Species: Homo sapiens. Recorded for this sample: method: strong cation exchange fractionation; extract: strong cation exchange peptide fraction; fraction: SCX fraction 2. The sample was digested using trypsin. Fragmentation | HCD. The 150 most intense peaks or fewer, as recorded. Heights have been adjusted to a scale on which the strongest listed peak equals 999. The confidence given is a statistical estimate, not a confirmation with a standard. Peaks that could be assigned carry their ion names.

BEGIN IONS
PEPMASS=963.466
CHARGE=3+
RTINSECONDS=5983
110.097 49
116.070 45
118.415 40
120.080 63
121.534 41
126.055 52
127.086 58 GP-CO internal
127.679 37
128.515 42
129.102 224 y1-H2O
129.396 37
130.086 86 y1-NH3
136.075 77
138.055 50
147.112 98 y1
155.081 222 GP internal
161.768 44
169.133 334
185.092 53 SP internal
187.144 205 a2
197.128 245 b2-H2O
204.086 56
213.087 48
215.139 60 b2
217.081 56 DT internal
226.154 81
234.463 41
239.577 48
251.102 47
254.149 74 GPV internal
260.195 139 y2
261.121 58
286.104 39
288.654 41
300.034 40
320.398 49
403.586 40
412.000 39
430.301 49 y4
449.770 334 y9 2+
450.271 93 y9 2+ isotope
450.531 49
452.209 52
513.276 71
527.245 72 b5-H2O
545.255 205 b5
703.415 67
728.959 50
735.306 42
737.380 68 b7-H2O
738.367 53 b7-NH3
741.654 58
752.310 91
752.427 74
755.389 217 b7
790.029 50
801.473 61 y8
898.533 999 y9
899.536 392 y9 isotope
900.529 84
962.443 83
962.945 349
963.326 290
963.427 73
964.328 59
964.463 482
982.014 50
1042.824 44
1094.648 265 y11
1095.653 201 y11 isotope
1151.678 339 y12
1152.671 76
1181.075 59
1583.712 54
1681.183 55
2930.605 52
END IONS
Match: TLENSPISSC[+57.0215]DTSDTEGPVPVNSAAVLK
Estimated confidence: strong
Close rivals: none in contention
Matched intensity: 55%
Bond coverage: 10 of 27
Observed mass: 2887.376 Da
Residues the ladder does not order: T1-L2, E3-S5, P6-I7, S8-E16, P18-V19, V21-A24, A25-V26